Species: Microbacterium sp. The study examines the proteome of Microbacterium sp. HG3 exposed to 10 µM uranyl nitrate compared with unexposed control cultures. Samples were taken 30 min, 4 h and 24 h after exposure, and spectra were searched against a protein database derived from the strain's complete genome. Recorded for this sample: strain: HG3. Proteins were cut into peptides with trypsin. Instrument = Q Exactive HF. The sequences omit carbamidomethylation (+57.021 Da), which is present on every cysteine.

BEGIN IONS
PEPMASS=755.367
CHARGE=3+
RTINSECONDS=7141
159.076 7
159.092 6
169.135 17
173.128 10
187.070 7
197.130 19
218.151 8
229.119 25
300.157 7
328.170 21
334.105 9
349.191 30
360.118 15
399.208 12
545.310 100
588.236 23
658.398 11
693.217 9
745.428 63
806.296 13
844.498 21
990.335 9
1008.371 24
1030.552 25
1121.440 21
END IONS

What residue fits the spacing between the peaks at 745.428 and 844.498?
Peak-to-peak difference 99.070; matches valine (V), residue mass 99.068.

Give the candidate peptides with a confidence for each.
1. MSDPDM(+15.99)IDSIIDAVSIPVMAK (confidence 85%)
2. M(+15.99)SDPDMIDSIIDAVSIPVMAK (confidence 15%)
Positional isomers that this scan does not fully resolve.

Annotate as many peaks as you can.
m/z 159.076: int. DA-CO
m/z 169.135: int. PV-CO
m/z 187.070: int. DA
m/z 197.130: int. PV
m/z 218.151: y2
m/z 229.119: int. ID
m/z 300.157: int. IDA
m/z 328.170: int. PVM
m/z 334.105: b3
m/z 349.191: y3
m/z 399.208: int. PVMA
m/z 545.310: y5
m/z 588.236: int. PDM(+15.99)ID
m/z 658.398: y6
m/z 693.217: b6
m/z 745.428: y7
m/z 806.296: b7
m/z 844.498: y8
m/z 990.335: b9-H2O
m/z 1008.371: b9
m/z 1030.552: y10
m/z 1121.440: b10

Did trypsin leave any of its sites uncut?
Missed cleavages: none.

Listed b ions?
b3, b6, b7, b9 and b10.